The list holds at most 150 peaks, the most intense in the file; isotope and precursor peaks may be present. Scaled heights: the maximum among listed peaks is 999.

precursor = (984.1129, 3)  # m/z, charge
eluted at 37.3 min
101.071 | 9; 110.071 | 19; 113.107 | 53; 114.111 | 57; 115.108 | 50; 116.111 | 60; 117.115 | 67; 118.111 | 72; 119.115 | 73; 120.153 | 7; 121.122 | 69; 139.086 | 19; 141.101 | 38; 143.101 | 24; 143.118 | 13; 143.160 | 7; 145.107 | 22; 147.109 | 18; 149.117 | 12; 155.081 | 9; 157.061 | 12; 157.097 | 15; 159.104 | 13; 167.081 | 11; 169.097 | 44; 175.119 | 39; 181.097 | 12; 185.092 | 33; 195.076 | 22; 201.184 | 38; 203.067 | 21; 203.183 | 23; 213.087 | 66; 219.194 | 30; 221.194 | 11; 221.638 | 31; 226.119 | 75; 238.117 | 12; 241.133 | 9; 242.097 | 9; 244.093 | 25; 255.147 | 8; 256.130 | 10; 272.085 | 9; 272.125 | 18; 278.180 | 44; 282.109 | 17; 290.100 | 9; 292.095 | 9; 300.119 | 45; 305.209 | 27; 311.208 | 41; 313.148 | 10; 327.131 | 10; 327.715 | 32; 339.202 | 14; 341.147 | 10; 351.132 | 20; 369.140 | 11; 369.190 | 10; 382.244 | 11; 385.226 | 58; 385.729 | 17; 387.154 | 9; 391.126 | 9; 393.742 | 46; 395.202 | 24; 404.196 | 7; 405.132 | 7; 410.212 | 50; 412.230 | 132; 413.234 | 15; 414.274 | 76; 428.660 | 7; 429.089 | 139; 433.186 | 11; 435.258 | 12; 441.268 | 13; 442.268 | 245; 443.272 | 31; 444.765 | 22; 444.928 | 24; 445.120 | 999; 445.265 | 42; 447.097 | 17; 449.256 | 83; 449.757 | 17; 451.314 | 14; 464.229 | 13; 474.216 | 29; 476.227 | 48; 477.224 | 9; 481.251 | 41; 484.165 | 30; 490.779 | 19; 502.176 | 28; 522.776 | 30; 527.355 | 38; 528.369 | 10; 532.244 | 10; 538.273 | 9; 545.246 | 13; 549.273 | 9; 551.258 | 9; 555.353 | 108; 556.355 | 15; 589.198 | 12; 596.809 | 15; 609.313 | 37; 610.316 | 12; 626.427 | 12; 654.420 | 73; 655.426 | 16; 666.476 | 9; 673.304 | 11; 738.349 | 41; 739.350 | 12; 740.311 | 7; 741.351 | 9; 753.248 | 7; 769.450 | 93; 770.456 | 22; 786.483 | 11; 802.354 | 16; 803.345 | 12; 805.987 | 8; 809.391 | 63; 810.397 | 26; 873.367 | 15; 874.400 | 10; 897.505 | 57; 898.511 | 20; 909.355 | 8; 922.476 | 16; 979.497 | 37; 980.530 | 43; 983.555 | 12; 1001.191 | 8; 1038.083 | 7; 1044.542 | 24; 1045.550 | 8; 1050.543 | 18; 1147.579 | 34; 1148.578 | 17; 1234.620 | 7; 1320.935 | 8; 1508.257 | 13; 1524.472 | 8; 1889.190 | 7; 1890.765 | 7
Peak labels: 175.12 [y1 +R], 909.36 [y7], 442.27 [b1 +(itraq8)-H], 221.64 [b1^2], 555.35 [b2 +L], 278.18 [b2^2], 654.42 [b3 +V], 327.72 [b3^2], 769.45 [b4 +D], 385.23 [b4^2], 897.51 [b5 +Q], 449.26 [b5^2], 1044.54 [b6 +M(ox)], 522.78 [b6^2], 474.22 [y4-H2O], 980.53 [b6-CH4SO], 414.27 [a1], 527.36 [a2], 626.43 [a3], 226.12 [int. PAG], 238.12 [int. SPA-H2O], 256.13 [int. SPA], 272.09 [int. DSS-H2O], 282.11 [int. PDS-H2O], 290.10 [int. DSS], 300.12 [int. PDS], 313.15 [int. SPAG], 339.20 [int. PAGL], 387.15 [int. PDSS], 391.13 [int. DQM(ox)], 502.18 [int. PDSSD], 101.07 [imm. Q], 110.07 [imm. H], 305.21 [whole tag], 113.11 [reporter ion], 114.11 [reporter ion], 115.11 [reporter ion], 116.11 [reporter ion], 117.12 [reporter ion], 118.11 [reporter ion], 119.12 [reporter ion], 121.12 [reporter ion], 385.73 [b4^2 iso1], 443.27 [b1 iso1], 449.76 [b5^2 iso1], 556.36 [b2 iso1], 655.43 [b3 iso1], 770.46 [b4 iso1], 898.51 [b5 iso1], 1045.55 [b6 iso1]
Match: (itraq8)-HLVDQM(ox)PDSSDSPAGLAEQC(cam)PGM(diox)R
Match confidence: 35%
Lower-ranked matches: none in contention
Measured neutral mass: 2949.317 Da

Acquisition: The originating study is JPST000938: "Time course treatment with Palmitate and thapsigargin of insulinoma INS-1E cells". organism=Rattus rattus. The sample: material: INS-1E insulinoma cells; strain: INS-1E. Peptides were produced with trypsin as the protease. The peptide ions were fragmented by HCD; the mass spectrometer was LTQ Orbitrap Velos.